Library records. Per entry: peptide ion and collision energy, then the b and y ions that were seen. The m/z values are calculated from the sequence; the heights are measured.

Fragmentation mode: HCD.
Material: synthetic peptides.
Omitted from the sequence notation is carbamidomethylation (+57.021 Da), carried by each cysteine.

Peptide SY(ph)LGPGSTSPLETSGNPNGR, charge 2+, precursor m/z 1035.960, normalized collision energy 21
[
* 175.119 | 3% <y_1>
* 232.140 | 7% <y_2>
* 331.069 | 6% <b_2>
* 443.236 | 56% <y_4>
* 444.153 | 12% <b_3>
* 501.174 | 14% <b_4>
* 557.279 | 4% <y_5>
* 614.300 | 13% <y_6>
* 655.249 | 5% <b_6>
* 701.333 | 16% <y_7>
* 742.281 | 4% <b_7>
* 785.876 | 62% <y_16++>
* 802.380 | 37% <y_8>
* 814.387 | 100% <y_17++>
* 843.328 | 16% <b_8>
* 870.929 | 83% <y_18++>
* 930.360 | 27% <b_9>
* 931.423 | 19% <y_9>
* 1140.497 | 12% <b_11>
* 1141.560 | 68% <y_11>
* 1228.592 | 39% <y_12>
* 1269.540 | 15% <b_12>
* 1329.639 | 17% <y_13>
* 1370.588 | 6% <b_13>
* 1416.671 | 8% <y_14>
* 1570.746 | 11% <y_16>
* 1627.767 | 6% <y_17>
* 1628.684 | 27% <b_16>
]

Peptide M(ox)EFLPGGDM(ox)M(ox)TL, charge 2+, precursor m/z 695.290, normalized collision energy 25
[
* 132.102 | 2% <y_1>
* 233.150 | 7% <y_2>
* 277.085 | 28% <b_2>
* 380.185 | 2% <y_3>
* 424.154 | 73% <b_3>
* 527.220 | 2% <y_4>
* 537.238 | 41% <b_4>
* 634.291 | 2% <b_5>
* 699.269 | 1% <y_6>
* 748.333 | 2% <b_7>
* 756.290 | 3% <y_7>
* 853.343 | 100% <y_8>
* 863.360 | 3% <b_8>
* 966.427 | 4% <y_9>
* 1010.396 | 5% <b_9>
* 1157.431 | 5% <b_10>
]

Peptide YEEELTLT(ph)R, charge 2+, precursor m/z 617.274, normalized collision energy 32
[
* 175.119 | 17% <y_1>
* 293.113 | 100% <b_2>
* 356.133 | 4% <y_2>
* 422.156 | 24% <b_3>
* 469.217 | 5% <y_3>
* 551.198 | 11% <b_4>
* 570.265 | 28% <y_4>
* 664.282 | 2% <b_5>
* 683.349 | 21% <y_5>
* 812.391 | 13% <y_6>
* 941.434 | 37% <y_7>
* 1070.477 | 13% <y_8>
]

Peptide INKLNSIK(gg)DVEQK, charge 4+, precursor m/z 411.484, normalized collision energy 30
[
* 147.113 | 30% <y_1>
* 228.134 | 13% <b_2>
* 275.171 | 37% <y_2>
* 356.229 | 22% <b_3>
* 392.207 | 6% <y_9+++>
* 404.214 | 31% <y_3>
* 430.727 | 23% <y_6++>
* 456.921 | 3% <b_11+++>
* 469.313 | 7% <b_4>
* 472.600 | 30% <y_11+++>
* 487.269 | 8% <y_7++>
* 503.282 | 43% <y_4>
* 510.614 | 8% <y_12+++>
* 530.785 | 8% <y_8++>
* 583.356 | 3% <b_5>
* 618.309 | 100% <y_5>
* 644.349 | 5% <y_10++>
* 670.388 | 32% <b_6>
* 684.878 | 5% <b_11++>
* 708.396 | 23% <y_11++>
* 783.472 | 5% <b_7>
* 860.447 | 40% <y_6>
* 973.531 | 3% <y_7>
* 1060.563 | 8% <y_8>
]

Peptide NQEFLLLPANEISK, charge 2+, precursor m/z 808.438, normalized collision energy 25
[
* 147.113 | 1% <y_1>
* 234.145 | 3% <y_2>
* 243.109 | 26% <b_2>
* 372.151 | 23% <b_3>
* 519.220 | 19% <b_4>
* 590.314 | 2% <y_5>
* 632.304 | 16% <b_5>
* 661.352 | 2% <y_6>
* 745.388 | 20% <b_6>
* 758.404 | 100% <y_7>
* 858.472 | 13% <b_7>
* 871.488 | 49% <y_8>
* 984.572 | 38% <y_9>
* 1097.656 | 24% <y_10>
* 1244.725 | 20% <y_11>
* 1373.767 | 15% <y_12>
]

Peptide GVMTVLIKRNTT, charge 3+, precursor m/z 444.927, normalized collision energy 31
[
* 120.066 | 10% <y_1>
* 157.097 | 29% <b_2>
* 366.722 | 20% <y_6++>
* 423.264 | 39% <y_7++>
* 472.798 | 41% <y_8++>
* 491.257 | 21% <y_4>
* 523.322 | 45% <y_9++>
* 588.842 | 93% <y_10++>
* 619.352 | 73% <y_5>
* 732.436 | 84% <y_6>
* 845.520 | 100% <y_7>
* 944.589 | 42% <y_8>
* 1045.636 | 15% <y_9>
]

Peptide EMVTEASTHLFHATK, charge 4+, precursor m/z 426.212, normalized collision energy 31
[
* 147.113 | 26% <y_1>
* 228.632 | 2% <y_4++>
* 248.160 | 24% <y_2>
* 261.090 | 8% <b_2>
* 318.843 | 1% <y_8+++>
* 319.198 | 21% <y_3>
* 347.854 | 7% <y_9+++>
* 358.708 | 4% <y_6++>
* 371.533 | 8% <y_10+++>
* 427.238 | 33% <y_7++>
* 448.230 | 5% <y_12+++>
* 456.257 | 16% <y_4>
* 477.761 | 19% <y_8++>
* 521.277 | 36% <y_9++>
* 556.796 | 100% <y_10++>
* 603.325 | 35% <y_5>
* 621.317 | 46% <y_11++>
* 671.841 | 35% <y_12++>
* 716.409 | 28% <y_6>
* 853.468 | 15% <y_7>
* 954.516 | 5% <y_8>
* 1041.548 | 5% <y_9>
* 1112.585 | 2% <y_10>
]

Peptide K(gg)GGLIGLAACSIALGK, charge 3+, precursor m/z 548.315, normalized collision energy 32
[
* 147.113 | 4% <y_1>
* 204.134 | 22% <y_2>
* 300.167 | 2% <b_2>
* 317.218 | 18% <y_3>
* 320.692 | 2% <b_6++>
* 357.188 | 3% <b_3>
* 374.705 | 14% <y_7++>
* 377.235 | 8% <b_7++>
* 388.255 | 26% <y_4>
* 410.223 | 4% <y_8++>
* 412.753 | 7% <b_8++>
* 445.742 | 2% <y_9++>
* 448.272 | 2% <b_9++>
* 470.272 | 15% <b_4>
* 501.340 | 11% <y_5>
* 528.287 | 2% <b_10++>
* 583.356 | 15% <b_5>
* 588.372 | 39% <y_6>
* 640.378 | 100% <b_6>
* 748.402 | 50% <y_7>
* 753.462 | 45% <b_7>
* 819.439 | 42% <y_8>
* 824.499 | 15% <b_8>
* 890.476 | 25% <y_9>
* 895.536 | 6% <b_9>
* 1060.582 | 2% <y_11>
]

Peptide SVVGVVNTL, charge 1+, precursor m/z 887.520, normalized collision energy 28
[
* 187.108 | 12% <b_2>
* 233.150 | 9% <y_2>
* 286.176 | 12% <b_3>
* 343.198 | 75% <b_4>
* 347.193 | 10% <y_3>
* 442.266 | 100% <b_5>
* 446.261 | 13% <y_4>
* 541.334 | 30% <b_6>
* 545.329 | 2% <y_5>
* 602.351 | 7% <y_6>
* 655.377 | 9% <b_7>
* 701.419 | 17% <y_7>
* 756.425 | 18% <b_8>
]

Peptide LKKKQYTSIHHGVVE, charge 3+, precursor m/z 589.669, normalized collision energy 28
[
* 148.060 | 44% <y_1>
* 242.186 | 8% <b_2>
* 247.129 | 44% <y_2>
* 313.721 | 1% <b_5++>
* 370.281 | 1% <b_3>
* 395.253 | 4% <b_6++>
* 403.219 | 2% <y_4>
* 445.777 | 12% <b_7++>
* 489.293 | 4% <b_8++>
* 498.376 | 2% <b_4>
* 540.278 | 6% <y_5>
* 545.835 | 6% <b_9++>
* 614.364 | 9% <b_10++>
* 635.315 | 1% <y_11++>
* 677.337 | 6% <y_6>
* 682.893 | 11% <b_11++>
* 699.362 | 7% <y_12++>
* 711.404 | 14% <b_12++>
* 760.938 | 100% <b_13++>
* 763.410 | 34% <y_13++>
* 790.421 | 2% <y_7>
* 810.473 | 58% <b_14++>
* 827.457 | 5% <y_14++>
* 877.453 | 7% <y_8>
* 978.500 | 2% <y_9>
* 1090.662 | 1% <b_9>
* 1141.564 | 1% <y_10>
]

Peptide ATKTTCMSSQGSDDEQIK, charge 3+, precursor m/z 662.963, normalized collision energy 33
[
* 147.113 | 16% <y_1>
* 173.092 | 11% <b_2>
* 260.197 | 9% <y_2>
* 301.187 | 3% <b_3>
* 332.160 | 5% <b_6++>
* 388.255 | 7% <y_3>
* 397.680 | 3% <b_7++>
* 402.235 | 5% <b_4>
* 441.196 | 4% <b_8++>
* 446.206 | 4% <y_8++>
* 503.282 | 4% <b_5>
* 517.298 | 14% <y_4>
* 632.325 | 18% <y_5>
* 663.313 | 89% <b_6>
* 747.352 | 18% <y_6>
* 794.354 | 19% <b_7>
* 834.384 | 25% <y_7>
* 881.386 | 12% <b_8>
* 891.405 | 100% <y_8>
* 907.898 | 3% <y_16++>
* 968.418 | 6% <b_9>
* 1019.464 | 9% <y_9>
* 1096.476 | 7% <b_10>
* 1106.496 | 16% <y_10>
* 1193.528 | 9% <y_11>
]

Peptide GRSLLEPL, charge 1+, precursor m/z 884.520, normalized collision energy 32
[
* 132.102 | 7% <y_1>
* 214.130 | 11% <b_2>
* 229.155 | 25% <y_2>
* 301.162 | 7% <b_3>
* 414.246 | 9% <b_4>
* 527.330 | 13% <b_5>
* 656.373 | 100% <b_6>
]

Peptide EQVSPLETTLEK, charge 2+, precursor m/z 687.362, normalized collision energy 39
[
* 147.113 | 24% <y_1>
* 258.108 | 100% <b_2>
* 276.155 | 29% <y_2>
* 357.177 | 9% <b_3>
* 389.239 | 24% <y_3>
* 417.234 | 2% <y_7++>
* 465.761 | 14% <y_8++>
* 490.287 | 38% <y_4>
* 591.335 | 48% <y_5>
* 720.377 | 41% <y_6>
* 833.461 | 28% <y_7>
* 930.514 | 59% <y_8>
* 1017.546 | 28% <y_9>
* 1116.615 | 10% <y_10>
]

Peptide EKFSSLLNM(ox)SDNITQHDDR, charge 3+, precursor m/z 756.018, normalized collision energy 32
[
* 175.119 | 33% <y_1>
* 258.145 | 14% <b_2>
* 271.620 | 9% <y_4++>
* 290.146 | 64% <y_2>
* 386.173 | 10% <y_6++>
* 405.173 | 16% <y_3>
* 442.715 | 4% <y_7++>
* 492.245 | 5% <b_4>
* 499.736 | 10% <y_8++>
* 542.232 | 44% <y_4>
* 557.250 | 3% <y_9++>
* 670.290 | 36% <y_5>
* 674.283 | 4% <y_11++>
* 692.361 | 5% <b_6>
* 731.305 | 12% <y_12++>
* 771.338 | 100% <y_6>
* 787.847 | 13% <y_13++>
* 805.445 | 3% <b_7>
* 844.389 | 7% <y_14++>
* 884.422 | 21% <y_7>
* 887.905 | 6% <y_15++>
* 919.488 | 5% <b_8>
* 931.421 | 9% <y_16++>
* 998.465 | 27% <y_8>
* 1004.955 | 6% <y_17++>
* 1113.492 | 15% <y_9>
* 1200.524 | 33% <y_10>
* 1347.559 | 4% <y_11>
* 1382.626 | 4% <b_12>
* 1461.602 | 5% <y_12>
]